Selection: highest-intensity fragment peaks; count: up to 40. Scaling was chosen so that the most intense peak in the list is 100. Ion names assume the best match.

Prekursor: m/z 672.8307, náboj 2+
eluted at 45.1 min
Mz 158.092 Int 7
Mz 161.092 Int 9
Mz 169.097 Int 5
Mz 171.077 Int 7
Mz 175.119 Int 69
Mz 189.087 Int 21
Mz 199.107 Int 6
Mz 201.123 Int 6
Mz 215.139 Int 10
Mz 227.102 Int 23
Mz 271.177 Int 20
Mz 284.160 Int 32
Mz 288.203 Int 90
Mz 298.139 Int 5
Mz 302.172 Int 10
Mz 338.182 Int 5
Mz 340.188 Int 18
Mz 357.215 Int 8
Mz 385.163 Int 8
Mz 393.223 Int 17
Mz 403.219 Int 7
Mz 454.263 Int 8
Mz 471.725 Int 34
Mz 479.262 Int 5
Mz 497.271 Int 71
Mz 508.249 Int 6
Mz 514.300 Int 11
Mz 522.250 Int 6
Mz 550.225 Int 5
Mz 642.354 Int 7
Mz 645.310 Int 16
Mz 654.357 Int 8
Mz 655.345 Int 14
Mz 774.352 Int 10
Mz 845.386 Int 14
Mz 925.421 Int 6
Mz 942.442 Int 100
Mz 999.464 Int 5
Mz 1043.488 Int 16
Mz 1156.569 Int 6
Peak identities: 158.092 [y(1)-NH3], 161.092 [a(2)], 169.097 [internal-PA], 171.077 [b(2)-H2O], 175.119 [y(1)], 189.087 [b(2)], 199.107 [internal-TP], 201.123 [internal-SL], 215.139 [internal-LT], 284.160 [b(3)-H2O], 298.139 [internal-PAE], 302.172 [b(3)], 393.223 [y(3)], 403.219 [b(4)], 471.725 [y(8)++], 508.249 [y(4)], 522.250 [y(9)++], 550.225 [internal-PAEHD], 645.310 [y(5)], 774.352 [y(6)], 845.386 [y(7)], 925.421 [y(8)-NH3], 942.442 [y(8)], 1043.488 [y(9)], 1156.569 [y(10)]
Best match: TSLTPAEHDAFR - 99%
Elemental formula: C58H89N17O20 | Precursor error: -0.1 ppm | Backbone bonds with an ion: 9 of 11 | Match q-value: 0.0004 | Precursor neutral mass: 1343.647 Da | Termini: one end was not made by the enzyme | Residues whose order the peaks leave open: T1-S2, A10-F11

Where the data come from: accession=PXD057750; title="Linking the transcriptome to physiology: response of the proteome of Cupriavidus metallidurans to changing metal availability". The sample material stems from Cupriavidus metallidurans CH34. Sample details: medium: Tris-buffered mineral salt medium with sodium gluconate. enzyme=trypsin. The measurements used Orbitrap Exploris 480 as the mass spectrometer and HCD for fragmentation.